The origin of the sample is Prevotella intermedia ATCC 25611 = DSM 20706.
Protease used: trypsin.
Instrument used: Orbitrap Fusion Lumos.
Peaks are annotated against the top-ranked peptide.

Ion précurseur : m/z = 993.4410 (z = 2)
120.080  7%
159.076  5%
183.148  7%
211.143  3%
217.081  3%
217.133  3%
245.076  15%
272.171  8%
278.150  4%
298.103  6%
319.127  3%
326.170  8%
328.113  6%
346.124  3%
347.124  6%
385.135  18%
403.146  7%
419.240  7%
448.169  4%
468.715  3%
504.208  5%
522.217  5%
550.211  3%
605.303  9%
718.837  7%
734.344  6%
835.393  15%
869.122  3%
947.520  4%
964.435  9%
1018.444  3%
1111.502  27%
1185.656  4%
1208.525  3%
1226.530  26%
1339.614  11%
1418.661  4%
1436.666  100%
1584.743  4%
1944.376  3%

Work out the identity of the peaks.
| m/z | ion |
|---|---|
| 272.171 | y(2) |
| 419.240 | y(3) |
| 605.303 | y(5) |
| 734.344 | y(6) |
| 835.393 | y(7) |
| 964.435 | y(8) |
| 1111.502 | y(9) |
| 1226.530 | y(10) |
| 1339.614 | y(11) |
| 1436.666 | y(12) |
| 718.837 | y(12)(2+) |
| 245.076 | b(2) |
| 346.124 | b(3) |
| 403.146 | b(4) |
| 550.211 | b(5) |
| 1208.525 | y(10)-H2O |
| 1418.661 | y(12)-H2O |
| 328.113 | b(3)-H2O |
| 385.135 | b(4)-H2O |
| 217.081 | a(2) |
| 522.217 | a(5) |
| 159.076 | internal TG |
| 183.148 | internal PL-CO |
| 211.143 | internal PL |
| 326.170 | internal PLD |
| 120.080 | F immonium |

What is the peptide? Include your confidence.
DETGFPLDFETEGEFPR (99%)